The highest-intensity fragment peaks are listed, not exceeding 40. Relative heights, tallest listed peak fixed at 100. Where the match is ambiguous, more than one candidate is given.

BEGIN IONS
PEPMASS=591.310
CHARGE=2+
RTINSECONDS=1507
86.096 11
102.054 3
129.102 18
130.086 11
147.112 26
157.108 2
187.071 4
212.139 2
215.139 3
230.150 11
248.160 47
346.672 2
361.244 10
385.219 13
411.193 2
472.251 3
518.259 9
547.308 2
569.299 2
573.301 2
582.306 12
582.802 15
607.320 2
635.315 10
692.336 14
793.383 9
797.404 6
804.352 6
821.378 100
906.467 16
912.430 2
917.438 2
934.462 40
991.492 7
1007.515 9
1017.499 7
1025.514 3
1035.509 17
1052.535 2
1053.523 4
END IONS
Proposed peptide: RIDSYGEITK 99%
Chemical formula: C51H84N14O18 | Calculated mass: 1180.6088 Da | Backbone bonds with an ion: 9 of 9 | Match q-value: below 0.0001 | Precursor neutral mass: 1180.605 Da | Stretches of unproven order: none
Marked peaks: 147.112 y1+ | 248.160 y2+ | 361.244 y3+ | 547.308 y5+ | 797.404 y7+ | 912.430 y8+ | 1025.514 y9+ | 385.219 b3+ | 472.251 b4+ | 635.315 b5+ | 692.336 b6+ | 346.672 b6++ | 821.378 b7+ | 411.193 b7++ | 934.462 b8+ | 1035.509 b9+ | 518.259 b9++ | 129.102 y1-H2O+ | 130.086 y1-NH3+ | 230.150 y2-H2O+ | 804.352 b7-NH3+ | 917.438 b8-NH3+ | 1017.499 b9-H2O+ | 607.320 a5+ | 793.383 a7+ | 906.467 a8+ | 1007.515 a9+ | 582.306 precursor-H2O++ | 582.802 precursor-NH3++ | 187.071 internal-GE | 215.139 internal-IT | 86.096 imm. L/I | 102.054 imm. E

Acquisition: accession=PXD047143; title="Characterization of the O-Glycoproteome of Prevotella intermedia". Biological source: Prevotella intermedia ATCC 25611 = DSM 20706. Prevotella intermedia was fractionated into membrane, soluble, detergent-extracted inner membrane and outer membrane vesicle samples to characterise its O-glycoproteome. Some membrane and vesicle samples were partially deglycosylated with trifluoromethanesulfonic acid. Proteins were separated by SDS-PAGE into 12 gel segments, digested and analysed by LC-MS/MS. Proteins were proteolysed with trypsin. Note that the instrument was Orbitrap Fusion Lumos.